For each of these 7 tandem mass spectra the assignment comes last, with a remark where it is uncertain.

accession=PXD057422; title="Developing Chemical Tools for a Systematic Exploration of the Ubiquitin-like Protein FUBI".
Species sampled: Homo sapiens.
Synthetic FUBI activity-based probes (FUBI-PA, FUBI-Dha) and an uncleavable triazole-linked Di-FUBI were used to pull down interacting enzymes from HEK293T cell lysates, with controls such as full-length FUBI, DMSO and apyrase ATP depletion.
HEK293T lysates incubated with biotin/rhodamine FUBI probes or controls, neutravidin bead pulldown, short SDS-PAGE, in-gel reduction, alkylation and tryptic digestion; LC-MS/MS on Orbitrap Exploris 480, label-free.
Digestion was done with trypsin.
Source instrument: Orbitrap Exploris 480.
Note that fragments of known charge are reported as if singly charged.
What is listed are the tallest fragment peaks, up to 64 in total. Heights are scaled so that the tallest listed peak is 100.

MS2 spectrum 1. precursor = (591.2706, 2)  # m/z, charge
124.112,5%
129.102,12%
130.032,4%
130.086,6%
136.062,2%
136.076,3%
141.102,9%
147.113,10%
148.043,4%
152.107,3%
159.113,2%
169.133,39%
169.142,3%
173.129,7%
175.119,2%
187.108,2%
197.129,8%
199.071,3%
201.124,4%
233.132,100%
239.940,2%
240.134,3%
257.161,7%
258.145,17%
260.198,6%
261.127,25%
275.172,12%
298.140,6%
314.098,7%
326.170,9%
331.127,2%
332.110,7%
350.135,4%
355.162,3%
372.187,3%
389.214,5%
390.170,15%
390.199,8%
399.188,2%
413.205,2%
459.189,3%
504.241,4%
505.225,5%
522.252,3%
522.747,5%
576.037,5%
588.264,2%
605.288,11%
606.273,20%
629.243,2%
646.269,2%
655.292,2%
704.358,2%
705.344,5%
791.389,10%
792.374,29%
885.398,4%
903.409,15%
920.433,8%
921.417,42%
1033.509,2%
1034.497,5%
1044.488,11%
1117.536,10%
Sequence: M(ox)IESVTDN(deam)QK
How sure: 0.98
Calculated monoisotopic mass: 1180.5282 Da; Matched intensity: 67%; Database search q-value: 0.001; Taxon: Homo sapiens; Stretches of unproven order: none
Annotated peaks: y1-H2O = 129.102; y1-NH3 = 130.086; y1 = 147.113; int SV-CO = 159.113; int VT-CO = 173.129; int SV = 187.108; b2-CH4SO = 197.129; int VT = 201.124; a2 = 233.132; y2-H2O = 257.161; y2-NH3 = 258.145; b2 = 261.127; y2 = 275.172; int TDN(deam)-H2O = 314.098; b3-CH4SO = 326.170; int TDN(deam) = 332.110; y3-H2O = 372.187; b3 = 390.170; y3 = 390.199; b4-CH4SO = 413.205; b4-H2O = 459.189; y4 = 505.225; y5-H2O = 588.264; y5 = 606.273; y6 = 705.344; y7 = 792.374; y8-H2O = 903.409; y8 = 921.417; y9 = 1034.497

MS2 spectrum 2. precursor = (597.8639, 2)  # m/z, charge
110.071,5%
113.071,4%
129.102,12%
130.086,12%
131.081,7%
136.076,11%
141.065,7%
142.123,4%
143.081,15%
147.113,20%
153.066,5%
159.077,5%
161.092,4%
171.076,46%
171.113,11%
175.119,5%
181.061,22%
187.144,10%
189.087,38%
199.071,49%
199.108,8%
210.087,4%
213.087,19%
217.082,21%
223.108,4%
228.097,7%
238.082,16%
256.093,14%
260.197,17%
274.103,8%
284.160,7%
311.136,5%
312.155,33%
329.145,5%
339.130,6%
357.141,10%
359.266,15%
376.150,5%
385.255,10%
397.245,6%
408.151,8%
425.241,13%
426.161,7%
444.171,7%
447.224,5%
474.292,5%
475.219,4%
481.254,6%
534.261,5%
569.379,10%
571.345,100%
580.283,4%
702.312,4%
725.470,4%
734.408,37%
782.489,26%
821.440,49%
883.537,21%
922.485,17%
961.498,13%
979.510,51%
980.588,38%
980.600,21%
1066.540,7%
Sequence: LTPTGK(fo)AIPIR
How sure: 0.40
Annotated peaks: y1 = 175.119; a2 = 187.144; y3 = 385.255; y5 = 569.379; y6 = 725.470; y7 = 782.489; y8 = 883.537; y9 = 980.588

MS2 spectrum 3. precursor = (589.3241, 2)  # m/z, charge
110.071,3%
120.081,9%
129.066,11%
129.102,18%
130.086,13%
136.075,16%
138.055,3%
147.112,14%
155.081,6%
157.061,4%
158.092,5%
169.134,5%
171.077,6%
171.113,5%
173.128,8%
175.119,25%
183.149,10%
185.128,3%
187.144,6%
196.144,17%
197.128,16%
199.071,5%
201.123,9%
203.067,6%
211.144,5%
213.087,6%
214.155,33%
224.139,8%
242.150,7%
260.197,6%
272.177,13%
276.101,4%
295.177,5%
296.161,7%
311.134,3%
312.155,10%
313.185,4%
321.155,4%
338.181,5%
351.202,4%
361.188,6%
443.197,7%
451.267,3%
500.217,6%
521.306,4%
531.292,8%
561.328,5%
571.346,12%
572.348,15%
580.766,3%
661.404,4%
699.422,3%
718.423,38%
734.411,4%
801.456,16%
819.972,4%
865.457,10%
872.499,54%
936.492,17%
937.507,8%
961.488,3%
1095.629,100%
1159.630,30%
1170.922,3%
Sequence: QIAM(ox)GIPLYR
How sure: 0.99
Calculated monoisotopic mass: 1176.6325 Da; Matched intensity: 40%; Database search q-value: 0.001; Taxon: Homo sapiens; Peptide ends: one end was not made by the enzyme; Stretches of unproven order: Q1-I2, I6-P7
Annotated peaks: Y immonium = 136.075; y1-NH3 = 158.092; y1 = 175.119; a2 = 214.155; b2-H2O = 224.139; b2 = 242.150; int AM(ox)G = 276.101; b3-H2O = 295.177; b3-NH3 = 296.161; b3 = 313.185; y2-NH3 = 321.155; y2 = 338.181; y6-NH3^2+ = 351.202; b4-NH3 = 443.197; y3 = 451.267; b5-NH3 = 500.217; y4-NH3 = 531.292; y5 = 661.404; y6 = 718.423; y7-CH4SO = 801.456; y7 = 865.457; y8-CH4SO = 872.499; y8 = 936.492

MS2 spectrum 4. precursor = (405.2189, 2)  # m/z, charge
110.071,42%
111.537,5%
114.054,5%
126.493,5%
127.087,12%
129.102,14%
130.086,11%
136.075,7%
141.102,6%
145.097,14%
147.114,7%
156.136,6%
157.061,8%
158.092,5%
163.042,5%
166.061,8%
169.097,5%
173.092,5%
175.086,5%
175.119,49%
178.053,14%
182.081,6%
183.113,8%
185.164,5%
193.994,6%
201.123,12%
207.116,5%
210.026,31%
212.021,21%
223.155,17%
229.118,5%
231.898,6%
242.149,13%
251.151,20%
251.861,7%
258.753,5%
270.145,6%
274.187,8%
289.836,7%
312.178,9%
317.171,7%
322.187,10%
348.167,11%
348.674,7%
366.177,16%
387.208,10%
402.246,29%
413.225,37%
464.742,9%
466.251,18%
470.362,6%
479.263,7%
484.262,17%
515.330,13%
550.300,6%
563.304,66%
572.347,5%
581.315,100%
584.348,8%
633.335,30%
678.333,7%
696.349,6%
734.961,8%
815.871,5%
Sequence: IDPATHR
How sure: 0.99
Calculated monoisotopic mass: 808.4192 Da; Matched intensity: 47%; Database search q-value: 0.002; Taxon: Homo sapiens; Peptide ends: one end was not made by the enzyme; Stretches of unproven order: none
Annotated peaks: H immonium = 110.071; int PA-CO = 141.102; int AT-CO = 145.097; y1-NH3 = 158.092; int PA = 169.097; int AT = 173.092; y1 = 175.119; a2 = 201.123; b2 = 229.118; int PAT = 270.145; y2 = 312.178; y6^2+ = 348.674; y3 = 413.225; y4-H2O = 466.251; y4 = 484.262; y5-H2O = 563.304; y5 = 581.315; y6-H2O = 678.333

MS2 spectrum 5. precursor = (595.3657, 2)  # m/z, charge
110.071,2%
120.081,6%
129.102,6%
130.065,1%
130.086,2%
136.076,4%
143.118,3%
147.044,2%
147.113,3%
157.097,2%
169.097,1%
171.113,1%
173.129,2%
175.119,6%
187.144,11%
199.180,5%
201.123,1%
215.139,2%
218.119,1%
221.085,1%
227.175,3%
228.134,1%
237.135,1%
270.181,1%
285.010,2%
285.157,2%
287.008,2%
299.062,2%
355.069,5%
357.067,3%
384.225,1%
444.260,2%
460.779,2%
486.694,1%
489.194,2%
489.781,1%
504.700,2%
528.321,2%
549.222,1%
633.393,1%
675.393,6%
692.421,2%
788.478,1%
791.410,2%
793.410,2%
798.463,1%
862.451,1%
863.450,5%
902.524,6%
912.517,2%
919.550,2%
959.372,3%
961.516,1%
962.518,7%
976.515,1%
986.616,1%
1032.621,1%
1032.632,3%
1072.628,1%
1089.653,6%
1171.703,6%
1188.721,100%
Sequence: VGINIFTRLR isolated at M+1
How sure: 0.99
Calculated monoisotopic mass: 1187.7139 Da; Matched intensity: 58%; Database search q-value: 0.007; Taxon: Gallus gallus; Stretches of unproven order: F6-L9
Annotated peaks: F immonium = 120.081; a2 = 129.102; b2 = 157.097; y1 = 175.119; b3 = 270.181; b4 = 384.225; y4-NH3 = 528.321; y5-NH3 = 675.393; y5 = 692.421; y6-NH3 = 788.478; y7-NH3 = 902.524; y7 = 919.550; y8 = 1032.632; y9-NH3 = 1072.628; y9 = 1089.653; precursor = 1188.721

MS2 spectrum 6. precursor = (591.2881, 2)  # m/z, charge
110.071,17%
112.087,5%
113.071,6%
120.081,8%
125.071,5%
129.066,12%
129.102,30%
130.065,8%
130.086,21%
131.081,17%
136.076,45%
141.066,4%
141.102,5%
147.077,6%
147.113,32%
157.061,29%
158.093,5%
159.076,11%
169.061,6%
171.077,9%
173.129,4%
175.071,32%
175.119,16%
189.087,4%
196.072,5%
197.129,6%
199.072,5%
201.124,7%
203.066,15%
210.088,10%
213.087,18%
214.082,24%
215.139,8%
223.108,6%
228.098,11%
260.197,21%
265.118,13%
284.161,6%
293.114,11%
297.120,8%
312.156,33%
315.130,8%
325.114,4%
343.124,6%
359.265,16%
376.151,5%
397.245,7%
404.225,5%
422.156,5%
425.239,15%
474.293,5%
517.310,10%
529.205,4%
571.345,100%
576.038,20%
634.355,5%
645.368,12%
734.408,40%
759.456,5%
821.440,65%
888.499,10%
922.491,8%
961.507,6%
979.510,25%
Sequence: SS(fo)GTSYPDVLK
How sure: 0.35
Also possible: S(fo)SGTSYPDVLK 0.35; (fo)-SSGTSYPDVLK 0.20
Too few site-determining ions to place the modification firmly.
Taxon: Bos taurus
Annotated peaks, assuming the first: y1-H2O = 129.102; y1-NH3 = 130.086; int GT-CO = 131.081; Y immonium = 136.076; int GT-H2O = 141.066; y1 = 147.113; int GT = 159.076; int TS-H2O = 171.077; a2 = 175.071; int TS = 189.087; b2 = 203.066; int PD = 213.087; y2 = 260.197; int PDV = 312.156; b4-H2O = 343.124; y3 = 359.265; int YPD = 376.151; int PDVL = 425.239; y4 = 474.293; y5 = 571.345; y6 = 734.408; y7 = 821.440; y8 = 922.491; y9-H2O = 961.507; y9 = 979.510

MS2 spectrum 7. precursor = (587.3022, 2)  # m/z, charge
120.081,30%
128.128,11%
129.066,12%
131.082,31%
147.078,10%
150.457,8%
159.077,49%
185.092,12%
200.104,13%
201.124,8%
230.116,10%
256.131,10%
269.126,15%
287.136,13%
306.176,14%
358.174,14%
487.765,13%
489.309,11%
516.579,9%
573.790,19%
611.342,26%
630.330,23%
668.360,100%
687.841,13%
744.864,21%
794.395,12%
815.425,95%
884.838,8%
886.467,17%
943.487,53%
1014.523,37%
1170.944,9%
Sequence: not identified